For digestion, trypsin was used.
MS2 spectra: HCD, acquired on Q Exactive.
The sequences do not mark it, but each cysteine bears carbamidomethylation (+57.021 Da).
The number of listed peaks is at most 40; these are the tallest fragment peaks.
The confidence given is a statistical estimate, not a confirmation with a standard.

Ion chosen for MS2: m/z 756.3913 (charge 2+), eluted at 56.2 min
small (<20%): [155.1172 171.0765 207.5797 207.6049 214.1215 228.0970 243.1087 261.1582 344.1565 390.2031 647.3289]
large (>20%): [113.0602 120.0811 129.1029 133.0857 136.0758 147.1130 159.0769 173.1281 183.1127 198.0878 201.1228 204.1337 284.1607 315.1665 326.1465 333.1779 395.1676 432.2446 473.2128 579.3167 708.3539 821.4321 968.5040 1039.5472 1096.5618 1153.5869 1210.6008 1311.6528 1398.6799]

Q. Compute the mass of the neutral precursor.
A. 1510.768 Da, which is the difference m/z − 1.00728 multiplied by 2.

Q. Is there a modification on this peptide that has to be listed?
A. The answer is no.

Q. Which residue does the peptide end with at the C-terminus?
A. Residue: lysine (K).

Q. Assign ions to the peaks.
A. y1 +K (147.1130), y2 +G (204.1337), y3 +E (333.1779), y4 +V (432.2446), y5 +F (579.3167), y6 +E (708.3539), y7 +L (821.4321), y8 +F (968.5040), y9 +A (1039.5472), y10 +G (1096.5618), y11 +G (1153.5869), y12 +G (1210.6008), y13 +T (1311.6528), y14 +S (1398.6799), b2 +IS (201.1228), y1-H2O (129.1029), y3-H2O (315.1665), y13-H2O^2+ (647.3289), b2-H2O (183.1127), b3-H2O (284.1607), a2 (173.1281), int. TG (159.0769), int. GGGA (243.1087), int. FL (261.1582), int. FLE (390.2031), F immonium (120.0811)

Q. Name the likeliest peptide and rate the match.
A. ISTGGGAFLEFVEGK
Estimated probability: 99%